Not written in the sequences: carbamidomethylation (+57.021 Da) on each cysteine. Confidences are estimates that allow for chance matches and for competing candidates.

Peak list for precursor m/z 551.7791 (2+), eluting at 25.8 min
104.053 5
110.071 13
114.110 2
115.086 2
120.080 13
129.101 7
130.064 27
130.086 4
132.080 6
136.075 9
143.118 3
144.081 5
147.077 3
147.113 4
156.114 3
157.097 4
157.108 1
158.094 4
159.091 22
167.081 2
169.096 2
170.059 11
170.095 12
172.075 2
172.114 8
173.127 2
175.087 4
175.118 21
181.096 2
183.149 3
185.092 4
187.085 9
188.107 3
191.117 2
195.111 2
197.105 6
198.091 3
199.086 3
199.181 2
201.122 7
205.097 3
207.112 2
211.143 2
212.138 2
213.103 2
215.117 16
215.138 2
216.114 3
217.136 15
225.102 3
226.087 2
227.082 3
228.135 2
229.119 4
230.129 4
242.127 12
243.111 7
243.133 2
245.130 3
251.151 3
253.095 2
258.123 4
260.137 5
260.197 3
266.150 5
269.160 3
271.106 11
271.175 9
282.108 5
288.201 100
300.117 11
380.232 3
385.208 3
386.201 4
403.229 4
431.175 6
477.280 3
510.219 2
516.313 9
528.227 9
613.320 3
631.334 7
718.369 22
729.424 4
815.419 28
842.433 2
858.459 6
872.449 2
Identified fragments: 288.201 -> y2; 815.419 -> y7; 718.369 -> y6; 159.091 -> imm W; 175.118 -> y1; 300.117 -> internal-PSD; 516.313 -> y4; 271.175 -> y2-NH3; 528.227 -> internal-PSDLD; 631.334 -> y5; 431.175 -> internal-SDLD; 260.137 -> a2; 282.108 -> internal-PSD-H2O; 158.094 -> y1-NH3; 386.201 -> y3-NH3; 403.229 -> y3; 157.108 -> y1-H2O
Candidate peptides:
* WTPSDLDIR 99%
Calculated monoisotopic mass: 1101.5455 Da | Cleavages seen: 7 of 8 | Protein: Cofilin (CSKR_114404, A0A8T1LZI3) | Position in protein: 86-94 | Taxon: Clonorchis sinensis | Termini: one end was not made by the enzyme | Residues the ladder does not order: W1-T2

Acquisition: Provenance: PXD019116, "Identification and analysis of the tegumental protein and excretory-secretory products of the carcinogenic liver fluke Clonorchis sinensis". The study covers Rattus norvegicus and Clonorchis sinensis. Sample conditions: time: adult stage. The peptides result from digestion with trypsin. Instrument used: LTQ Orbitrap Elite.